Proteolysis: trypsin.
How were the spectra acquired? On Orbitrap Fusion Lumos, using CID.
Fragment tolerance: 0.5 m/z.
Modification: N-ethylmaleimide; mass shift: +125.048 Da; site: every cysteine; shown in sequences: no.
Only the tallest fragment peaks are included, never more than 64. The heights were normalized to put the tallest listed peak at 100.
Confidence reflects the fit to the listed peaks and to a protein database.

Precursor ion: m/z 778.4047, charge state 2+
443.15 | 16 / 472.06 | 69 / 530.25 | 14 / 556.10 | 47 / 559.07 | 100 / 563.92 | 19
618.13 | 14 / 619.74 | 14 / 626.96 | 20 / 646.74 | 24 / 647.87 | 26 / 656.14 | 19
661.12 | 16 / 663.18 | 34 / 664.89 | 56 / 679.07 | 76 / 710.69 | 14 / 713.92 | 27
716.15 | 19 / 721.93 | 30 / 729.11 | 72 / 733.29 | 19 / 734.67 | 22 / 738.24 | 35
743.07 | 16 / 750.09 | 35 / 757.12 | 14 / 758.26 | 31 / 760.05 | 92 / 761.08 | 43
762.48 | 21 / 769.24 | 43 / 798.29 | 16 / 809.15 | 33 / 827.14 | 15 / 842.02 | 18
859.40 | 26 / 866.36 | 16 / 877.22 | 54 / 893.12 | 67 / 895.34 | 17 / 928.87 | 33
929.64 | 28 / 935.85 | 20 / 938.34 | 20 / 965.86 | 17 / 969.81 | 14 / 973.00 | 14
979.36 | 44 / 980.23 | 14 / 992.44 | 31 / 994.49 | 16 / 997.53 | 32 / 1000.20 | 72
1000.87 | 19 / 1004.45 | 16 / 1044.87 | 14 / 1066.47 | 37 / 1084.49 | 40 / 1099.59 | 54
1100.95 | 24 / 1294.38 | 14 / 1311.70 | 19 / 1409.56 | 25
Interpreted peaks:
y3: 472.06
y4: 559.07
y6: 729.11
y9: 1000.20
y10: 1099.59
y13 2+: 721.93
b5: 556.10
b6: 626.96
b8: 827.14
b10: 997.53
b11: 1084.49
b13: 1409.56
b9-H2O: 866.36
b10-H2O: 979.36
b11-H2O: 1066.47
precursor-H2O 2+: 769.24
b10-H2O iso1: 980.23
Rank 1: LDDLVASIGLSPCK
Conf.: near certain
Molecular formula: C68H114N16O23S
Calculated mass: 1554.7963 Da
Explained intensity: 37%
Backbone bonds with an ion: 8 of 13
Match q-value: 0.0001